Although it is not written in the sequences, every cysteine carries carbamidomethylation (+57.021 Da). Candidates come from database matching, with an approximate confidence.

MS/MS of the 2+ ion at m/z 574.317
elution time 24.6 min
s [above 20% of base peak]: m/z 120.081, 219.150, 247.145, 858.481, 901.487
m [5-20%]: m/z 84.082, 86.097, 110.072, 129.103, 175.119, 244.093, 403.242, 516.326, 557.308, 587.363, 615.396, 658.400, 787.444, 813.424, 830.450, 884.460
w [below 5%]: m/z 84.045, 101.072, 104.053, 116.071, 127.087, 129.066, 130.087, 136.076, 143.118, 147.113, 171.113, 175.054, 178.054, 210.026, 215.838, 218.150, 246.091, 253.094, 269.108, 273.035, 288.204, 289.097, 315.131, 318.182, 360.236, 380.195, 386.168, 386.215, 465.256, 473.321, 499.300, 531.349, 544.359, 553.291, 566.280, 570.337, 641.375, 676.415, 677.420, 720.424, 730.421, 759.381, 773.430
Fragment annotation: {"175.119": "y1", "403.242": "y3", "516.326": "y4", "587.363": "y5", "658.400": "y6", "773.430": "y7", "830.450": "y8", "901.487": "y9", "247.145": "b2", "318.182": "b3", "386.215": "y3-NH3", "499.300": "y4-NH3", "570.337": "y5-NH3", "641.375": "y6-NH3", "813.424": "y8-NH3", "884.460": "y9-NH3", "219.150": "a2", "101.072": "AG-CO internal", "129.066": "AG internal", "143.118": "VA-CO internal", "171.113": "VA internal", "244.093": "AGD internal", "315.131": "AGDA internal", "86.097": "imm L/I", "120.081": "imm F"}
Leading candidate: FVAGDAALGK[Carbamyl]R
Probability: 0.90
Mods: carbamylation on K10; Elemental formula: C50H82N16O15; Calculated mass: 1146.6146 Da; Share of listed intensity explained: 66%; Bond coverage: 8 of 10; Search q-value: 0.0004; From protein: Putative (Glutamate-ammonia-ligase) adenylyltransferase, subunit A (Modular protein) (NITINOP_1785, A0A0S4KUA4); Position in protein: 577-587; Organism: Candidatus Nitrospira; Precursor neutral mass: 1146.619 Da

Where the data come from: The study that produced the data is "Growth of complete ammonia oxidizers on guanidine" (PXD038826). Source organism: Candidatus Nitrospira inopinata. Digestion enzyme: trypsin. Instrument used: Q Exactive HF. Fragmentation used: HCD.